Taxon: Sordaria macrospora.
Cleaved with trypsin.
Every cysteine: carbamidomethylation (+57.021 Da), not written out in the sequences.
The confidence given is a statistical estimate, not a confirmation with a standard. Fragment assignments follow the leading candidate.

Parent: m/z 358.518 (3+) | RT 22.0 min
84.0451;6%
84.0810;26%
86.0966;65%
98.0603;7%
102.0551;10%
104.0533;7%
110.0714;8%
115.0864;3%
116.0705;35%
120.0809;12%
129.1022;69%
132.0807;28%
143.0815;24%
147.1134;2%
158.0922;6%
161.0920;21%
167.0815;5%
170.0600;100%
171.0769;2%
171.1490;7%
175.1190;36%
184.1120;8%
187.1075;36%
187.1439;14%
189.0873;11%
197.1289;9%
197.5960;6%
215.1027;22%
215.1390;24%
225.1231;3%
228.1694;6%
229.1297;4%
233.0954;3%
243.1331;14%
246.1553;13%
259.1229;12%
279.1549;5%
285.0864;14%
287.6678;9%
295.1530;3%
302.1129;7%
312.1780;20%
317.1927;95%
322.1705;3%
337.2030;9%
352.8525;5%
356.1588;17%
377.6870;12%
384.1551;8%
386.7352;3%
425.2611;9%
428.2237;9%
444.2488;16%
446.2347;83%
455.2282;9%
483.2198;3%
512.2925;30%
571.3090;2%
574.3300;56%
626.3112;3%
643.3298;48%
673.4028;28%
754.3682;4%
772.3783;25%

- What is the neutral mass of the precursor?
  Using (m/z − 1.00728) × 3, the mass is 1072.532 Da.

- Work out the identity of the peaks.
  175.1190  y1
312.1780  y2
425.2611  y3
512.2925  y4
643.3298  y5
322.1705  y5++
772.3783  y6
189.0873  b2
158.0922  y1-NH3
295.1530  y2-NH3
626.3112  y5-NH3
754.3682  y6-H2O
377.6870  y6-H2O++
171.0769  b2-H2O
161.0920  a2
84.0451  imm(E-H2O)
86.0966  imm(L/I)
102.0551  imm(E)
104.0533  imm(M)
110.0714  imm(H)

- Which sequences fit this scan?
  #1 STLEMSLHR | high, 99%